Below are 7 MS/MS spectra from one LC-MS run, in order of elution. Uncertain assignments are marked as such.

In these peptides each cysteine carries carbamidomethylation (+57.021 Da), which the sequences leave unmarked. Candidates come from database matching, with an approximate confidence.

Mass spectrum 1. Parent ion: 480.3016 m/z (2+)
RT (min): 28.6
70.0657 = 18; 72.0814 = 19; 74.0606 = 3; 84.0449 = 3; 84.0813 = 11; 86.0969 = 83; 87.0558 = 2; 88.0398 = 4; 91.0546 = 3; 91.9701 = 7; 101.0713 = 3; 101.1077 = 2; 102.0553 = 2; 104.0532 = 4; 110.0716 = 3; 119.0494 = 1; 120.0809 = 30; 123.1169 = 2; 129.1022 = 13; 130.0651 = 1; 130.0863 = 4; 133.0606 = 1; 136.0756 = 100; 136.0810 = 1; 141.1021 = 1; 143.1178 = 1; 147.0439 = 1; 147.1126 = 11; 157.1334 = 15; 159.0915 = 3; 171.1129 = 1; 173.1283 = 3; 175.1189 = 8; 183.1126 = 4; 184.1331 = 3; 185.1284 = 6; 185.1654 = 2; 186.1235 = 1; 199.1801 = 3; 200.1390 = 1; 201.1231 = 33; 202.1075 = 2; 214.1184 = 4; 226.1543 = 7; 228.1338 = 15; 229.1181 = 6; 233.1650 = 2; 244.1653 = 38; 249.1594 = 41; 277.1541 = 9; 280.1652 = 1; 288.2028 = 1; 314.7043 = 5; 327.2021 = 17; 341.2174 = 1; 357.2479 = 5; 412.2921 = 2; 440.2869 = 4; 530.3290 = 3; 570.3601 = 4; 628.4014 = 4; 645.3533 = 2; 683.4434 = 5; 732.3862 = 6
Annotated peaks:
| m/z | ion |
|---|---|
| 147.11 | y1 +K |
| 244.17 | y2 +P |
| 357.25 | y3 +I |
| 228.13 | b2 +VQ |
| 327.20 | b3 +V |
| 440.29 | b4 +L |
| 129.10 | y1-H2O |
| 130.09 | y1-NH3 |
| 226.15 | y2-H2O |
| 200.14 | a2 |
| 412.29 | a4 |
| 249.16 | internal-LY-CO |
| 277.15 | internal-LY |
| 341.22 | internal-QVL |
| 70.07 | P immonium |
| 72.08 | V immonium |
| 84.04 | Q-NH3 immonium |
| 84.08 | K-NH3 immonium |
| 86.10 | L/I immonium |
| 101.07 | Q immonium |
| 101.11 | K immonium |
| 136.08 | Y immonium |
Peptide matches:
  VQVLYIPK [70%]

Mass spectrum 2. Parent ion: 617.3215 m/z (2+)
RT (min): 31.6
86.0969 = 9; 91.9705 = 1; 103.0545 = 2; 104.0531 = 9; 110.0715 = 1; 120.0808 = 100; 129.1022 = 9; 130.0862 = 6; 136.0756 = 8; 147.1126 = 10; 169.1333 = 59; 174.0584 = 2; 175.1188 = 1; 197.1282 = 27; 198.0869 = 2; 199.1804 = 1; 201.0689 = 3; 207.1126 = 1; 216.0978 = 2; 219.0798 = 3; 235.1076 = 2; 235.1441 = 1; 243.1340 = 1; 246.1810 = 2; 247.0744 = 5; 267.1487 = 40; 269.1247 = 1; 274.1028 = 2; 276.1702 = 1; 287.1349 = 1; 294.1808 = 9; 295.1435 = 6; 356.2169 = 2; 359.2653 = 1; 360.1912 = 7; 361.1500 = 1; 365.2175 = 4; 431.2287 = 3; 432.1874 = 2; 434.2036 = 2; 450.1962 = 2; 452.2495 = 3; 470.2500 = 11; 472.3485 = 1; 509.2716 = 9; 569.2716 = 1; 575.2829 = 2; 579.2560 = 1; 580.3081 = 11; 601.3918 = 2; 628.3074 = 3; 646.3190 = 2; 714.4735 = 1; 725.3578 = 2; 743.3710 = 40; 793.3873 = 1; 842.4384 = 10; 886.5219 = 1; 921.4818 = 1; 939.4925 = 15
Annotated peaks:
| m/z | ion |
|---|---|
| 147.11 | y1 +K |
| 246.18 | y2 +V |
| 359.27 | y3 +L |
| 472.35 | y4 +I |
| 601.39 | y5 +E |
| 714.47 | y6 +I |
| 886.52 | y8 +GD |
| 247.07 | b2 +MD |
| 129.10 | y1-H2O |
| 130.09 | y1-NH3 |
| 219.08 | a2 |
| 86.10 | L/I immonium |
| 104.05 | M immonium |
Peptide matches:
  MDTGDIEILVK [90%]

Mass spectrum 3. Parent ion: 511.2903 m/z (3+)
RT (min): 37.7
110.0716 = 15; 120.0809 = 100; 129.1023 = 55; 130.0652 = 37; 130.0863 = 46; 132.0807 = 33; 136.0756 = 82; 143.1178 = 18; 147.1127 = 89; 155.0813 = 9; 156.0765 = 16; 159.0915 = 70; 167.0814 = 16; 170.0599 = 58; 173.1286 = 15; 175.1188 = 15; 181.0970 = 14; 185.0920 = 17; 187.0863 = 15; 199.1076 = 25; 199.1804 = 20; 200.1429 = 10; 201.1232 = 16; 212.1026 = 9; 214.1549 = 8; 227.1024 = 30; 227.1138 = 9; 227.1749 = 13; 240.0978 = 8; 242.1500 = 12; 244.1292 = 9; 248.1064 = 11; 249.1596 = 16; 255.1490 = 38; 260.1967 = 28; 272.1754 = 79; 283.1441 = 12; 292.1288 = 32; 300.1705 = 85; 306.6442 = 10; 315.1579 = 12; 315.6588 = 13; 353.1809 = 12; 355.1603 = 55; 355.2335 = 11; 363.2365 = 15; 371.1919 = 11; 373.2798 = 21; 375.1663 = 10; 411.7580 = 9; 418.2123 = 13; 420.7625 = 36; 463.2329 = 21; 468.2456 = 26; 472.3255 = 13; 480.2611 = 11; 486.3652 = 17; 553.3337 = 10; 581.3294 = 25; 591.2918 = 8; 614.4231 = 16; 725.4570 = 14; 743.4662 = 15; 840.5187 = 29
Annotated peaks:
| m/z | ion |
|---|---|
| 147.11 | y1 +K |
| 260.20 | y2 +I |
| 373.28 | y3 +L |
| 486.37 | y4 +I |
| 614.42 | y5 +Q |
| 743.47 | y6 +E |
| 840.52 | y7 +P |
| 420.76 | y7^2 |
| 300.17 | b2 +WL |
| 463.23 | b3 +Y |
| 591.29 | b4 +Q |
| 129.10 | y1-H2O |
| 130.09 | y1-NH3 |
| 725.46 | y6-H2O |
| 411.76 | y7-H2O^2 |
| 272.18 | a2 |
| 181.10 | internal-TP-H2O |
| 199.11 | internal-TP |
| 199.18 | internal-IL-CO |
| 214.15 | internal-QI-CO |
| 227.10 | internal-PE |
| 227.17 | internal-IL |
| 242.15 | internal-QI |
| 292.13 | internal-YQ |
| 353.18 | internal-EQI-H2O |
| 355.16 | internal-PEQ |
| 355.23 | internal-QIL |
| 371.19 | internal-EQI |
| 468.25 | internal-PEQI |
| 581.33 | internal-PEQIL |
| 136.08 | Y immonium |
| 159.09 | W immonium |
Peptide matches:
  WLYQTPEQILIK [99%]

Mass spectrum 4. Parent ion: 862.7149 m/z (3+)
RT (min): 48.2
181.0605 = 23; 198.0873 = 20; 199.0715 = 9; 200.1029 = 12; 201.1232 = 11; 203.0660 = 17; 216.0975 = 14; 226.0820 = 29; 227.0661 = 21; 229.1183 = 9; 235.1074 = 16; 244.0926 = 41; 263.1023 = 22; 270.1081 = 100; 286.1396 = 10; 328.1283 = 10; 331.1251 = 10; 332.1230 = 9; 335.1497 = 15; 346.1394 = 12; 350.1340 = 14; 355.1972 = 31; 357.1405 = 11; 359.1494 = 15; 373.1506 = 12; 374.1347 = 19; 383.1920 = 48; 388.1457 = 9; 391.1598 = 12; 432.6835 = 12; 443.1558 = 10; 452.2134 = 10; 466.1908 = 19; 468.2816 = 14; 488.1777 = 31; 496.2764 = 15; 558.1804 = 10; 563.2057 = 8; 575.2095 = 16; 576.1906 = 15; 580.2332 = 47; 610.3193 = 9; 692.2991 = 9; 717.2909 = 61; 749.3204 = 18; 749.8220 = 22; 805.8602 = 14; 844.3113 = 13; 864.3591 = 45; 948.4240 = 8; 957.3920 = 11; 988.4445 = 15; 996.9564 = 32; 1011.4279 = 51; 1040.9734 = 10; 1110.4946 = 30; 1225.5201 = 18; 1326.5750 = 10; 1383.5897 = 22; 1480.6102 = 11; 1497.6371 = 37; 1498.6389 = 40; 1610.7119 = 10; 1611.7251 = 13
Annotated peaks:
| m/z | ion |
|---|---|
| 335.15 | y2 +CR |
| 466.19 | y3 +M |
| 580.23 | y4 +N |
| 717.29 | y5 +H |
| 359.15 | y5^2 |
| 864.36 | y6 +F |
| 432.68 | y6^2 |
| 1011.43 | y7 +F |
| 1110.49 | y8 +V |
| 1225.52 | y9 +D |
| 1326.58 | y10 +T |
| 1383.59 | y11 +G |
| 692.30 | y11^2 |
| 1497.64 | y12 +N |
| 749.32 | y12^2 |
| 1610.71 | y13 +I |
| 805.86 | y13^2 |
| 948.42 | y16^2 +GDL |
| 996.96 | y17^2 +P |
| 244.09 | b2 +QD |
| 391.16 | b3 +F |
| 563.21 | y4-NH3 |
| 1480.61 | y12-NH3 |
| 988.44 | y17-NH3^2 |
| 226.08 | b2-H2O |
| 227.07 | b2-NH3 |
| 373.15 | b3-H2O |
| 374.13 | b3-NH3 |
| 488.18 | b4-H2O |
| 575.21 | b5-H2O |
| 576.19 | b5-NH3 |
| 844.31 | b8-H2O |
| 957.39 | b9-H2O |
| 216.10 | a2 |
| 201.12 | internal-DL-CO |
| 203.07 | internal-DS |
| 229.12 | internal-DL |
| 235.11 | internal-DF-CO |
| 263.10 | internal-DF |
| 270.11 | internal-PGD |
| 286.14 | internal-GDL |
| 332.12 | internal-FDS-H2O |
| 350.13 | internal-FDS |
| 357.14 | internal-DSPG |
| 383.19 | internal-PGDL |
| 388.15 | internal-NGTD |
| 496.28 | internal-PGDLI |
| 610.32 | internal-PGDLIN |
| 749.82 | y12^2 13C |
| 1498.64 | y12 13C |
| 1611.73 | y13 13C |
Peptide matches:
  QDFDSPGDLINGTDVFFHNMCR at M+1 [90%]

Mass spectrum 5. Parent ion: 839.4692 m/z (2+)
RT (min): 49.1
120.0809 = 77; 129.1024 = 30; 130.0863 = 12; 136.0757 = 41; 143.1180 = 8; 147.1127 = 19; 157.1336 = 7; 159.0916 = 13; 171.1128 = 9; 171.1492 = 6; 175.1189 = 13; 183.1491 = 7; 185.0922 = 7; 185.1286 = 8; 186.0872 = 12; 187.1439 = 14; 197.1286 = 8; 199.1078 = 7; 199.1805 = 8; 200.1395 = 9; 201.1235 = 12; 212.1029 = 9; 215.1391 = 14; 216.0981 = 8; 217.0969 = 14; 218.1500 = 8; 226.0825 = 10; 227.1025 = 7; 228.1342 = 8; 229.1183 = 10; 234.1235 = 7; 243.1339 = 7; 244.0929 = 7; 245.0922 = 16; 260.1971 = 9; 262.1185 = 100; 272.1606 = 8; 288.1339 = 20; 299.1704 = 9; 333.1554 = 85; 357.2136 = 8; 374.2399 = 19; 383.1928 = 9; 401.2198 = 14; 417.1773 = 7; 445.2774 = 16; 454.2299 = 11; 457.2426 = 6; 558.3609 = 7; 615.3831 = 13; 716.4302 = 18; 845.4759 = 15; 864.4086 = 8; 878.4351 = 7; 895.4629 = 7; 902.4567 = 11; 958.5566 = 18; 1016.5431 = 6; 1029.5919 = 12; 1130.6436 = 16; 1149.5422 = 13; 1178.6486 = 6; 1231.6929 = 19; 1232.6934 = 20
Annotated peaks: none made
Peptide matches: unidentified

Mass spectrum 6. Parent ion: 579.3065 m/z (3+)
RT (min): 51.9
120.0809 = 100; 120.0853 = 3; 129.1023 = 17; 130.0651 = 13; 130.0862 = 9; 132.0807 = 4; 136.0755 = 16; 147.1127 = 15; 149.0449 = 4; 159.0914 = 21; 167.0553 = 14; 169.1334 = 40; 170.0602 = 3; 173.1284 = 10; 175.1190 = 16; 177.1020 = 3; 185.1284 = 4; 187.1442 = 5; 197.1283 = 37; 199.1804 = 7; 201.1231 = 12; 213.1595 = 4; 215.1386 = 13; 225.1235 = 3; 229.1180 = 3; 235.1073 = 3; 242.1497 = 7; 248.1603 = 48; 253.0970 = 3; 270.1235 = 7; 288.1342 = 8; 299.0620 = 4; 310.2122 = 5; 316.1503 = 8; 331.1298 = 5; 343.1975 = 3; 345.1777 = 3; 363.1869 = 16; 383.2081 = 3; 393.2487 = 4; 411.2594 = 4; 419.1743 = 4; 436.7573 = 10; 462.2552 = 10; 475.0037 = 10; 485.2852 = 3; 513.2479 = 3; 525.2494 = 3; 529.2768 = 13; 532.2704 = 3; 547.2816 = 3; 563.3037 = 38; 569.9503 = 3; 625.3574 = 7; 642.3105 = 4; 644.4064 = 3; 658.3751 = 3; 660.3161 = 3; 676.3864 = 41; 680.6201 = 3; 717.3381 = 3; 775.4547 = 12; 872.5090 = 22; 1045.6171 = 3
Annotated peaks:
| m/z | ion |
|---|---|
| 147.11 | y1 +K |
| 248.16 | y2 +T |
| 363.19 | y3 +D |
| 462.26 | y4 +V |
| 563.30 | y5 +T |
| 676.39 | y6 +I |
| 775.45 | y7 +V |
| 872.51 | y8 +P |
| 436.76 | y8^2 |
| 288.13 | b2 +WT |
| 529.28 | b4 +LQ |
| 660.32 | b5 +M |
| 717.34 | b6 +G |
| 129.10 | y1-H2O |
| 130.09 | y1-NH3 |
| 345.18 | y3-H2O |
| 658.38 | y6-H2O |
| 270.12 | b2-H2O |
| 383.21 | b3-H2O |
| 642.31 | b5-H2O |
| 169.13 | internal-PV-CO |
| 173.13 | internal-TV-CO |
| 187.14 | internal-TL-CO |
| 197.13 | internal-PV |
| 201.12 | internal-TV |
| 213.16 | internal-VI |
| 215.14 | internal-TL |
| 242.15 | internal-LQ |
| 310.21 | internal-PVI |
| 316.15 | internal-TVD |
| 343.20 | internal-TLQ |
| 411.26 | internal-PVIT |
| 625.36 | internal-PVITVD |
| 120.08 | F immonium |
| 159.09 | W immonium |
Peptide matches:
  WTLQMGFPVITVDTK [99%]

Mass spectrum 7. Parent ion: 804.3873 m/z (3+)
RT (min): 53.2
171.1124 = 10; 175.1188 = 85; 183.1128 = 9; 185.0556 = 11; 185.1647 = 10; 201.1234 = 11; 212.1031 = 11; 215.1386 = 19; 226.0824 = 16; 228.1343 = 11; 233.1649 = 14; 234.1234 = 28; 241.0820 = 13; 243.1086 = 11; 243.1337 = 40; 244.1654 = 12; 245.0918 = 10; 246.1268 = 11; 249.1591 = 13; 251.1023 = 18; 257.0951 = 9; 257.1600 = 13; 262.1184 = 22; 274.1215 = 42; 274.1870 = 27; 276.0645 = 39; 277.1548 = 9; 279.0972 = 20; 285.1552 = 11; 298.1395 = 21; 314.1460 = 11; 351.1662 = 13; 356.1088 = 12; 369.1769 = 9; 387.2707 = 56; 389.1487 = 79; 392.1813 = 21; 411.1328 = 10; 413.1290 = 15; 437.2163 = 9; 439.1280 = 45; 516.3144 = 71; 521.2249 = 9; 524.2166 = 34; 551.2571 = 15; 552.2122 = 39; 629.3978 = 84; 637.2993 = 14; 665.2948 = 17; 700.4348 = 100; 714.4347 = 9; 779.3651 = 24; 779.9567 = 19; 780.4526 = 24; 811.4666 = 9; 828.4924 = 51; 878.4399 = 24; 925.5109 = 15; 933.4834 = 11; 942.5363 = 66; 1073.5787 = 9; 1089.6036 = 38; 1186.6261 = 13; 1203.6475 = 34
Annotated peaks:
| m/z | ion |
|---|---|
| 175.12 | y1 +R |
| 274.19 | y2 +V |
| 387.27 | y3 +L |
| 516.31 | y4 +E |
| 629.40 | y5 +L |
| 700.43 | y6 +A |
| 828.49 | y7 +Q |
| 942.54 | y8 +N |
| 1089.60 | y9 +F |
| 1203.65 | y10 +N |
| 274.12 | b2 +LC |
| 389.15 | b3 +D |
| 552.21 | b4 +Y |
| 665.29 | b5 +I |
| 257.16 | y2-NH3 |
| 811.47 | y7-NH3 |
| 925.51 | y8-NH3 |
| 1186.63 | y10-NH3 |
| 246.13 | a2 |
| 524.22 | a4 |
| 637.30 | a5 |
| 171.11 | internal-GL |
| 215.14 | internal-IE-CO |
| 228.13 | internal-LN |
| 234.12 | internal-NF-CO |
| 243.11 | internal-NQ |
| 243.13 | internal-IE |
| 249.16 | internal-YI-CO |
| 251.10 | internal-DY-CO |
| 262.12 | internal-NF |
| 276.06 | internal-CD |
| 277.15 | internal-YI |
| 279.10 | internal-DY |
| 285.16 | internal-GLN |
| 314.15 | internal-NQA |
| 392.18 | internal-DYI |
| 439.13 | internal-CDY |
| 521.22 | internal-DYIE |
Peptide matches:
  LCDYIEEDGLNFNQALELVR [90%]

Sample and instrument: The proteins had been digested by trypsin. The instrument in this experiment was Q Exactive; ions were fragmented by HCD.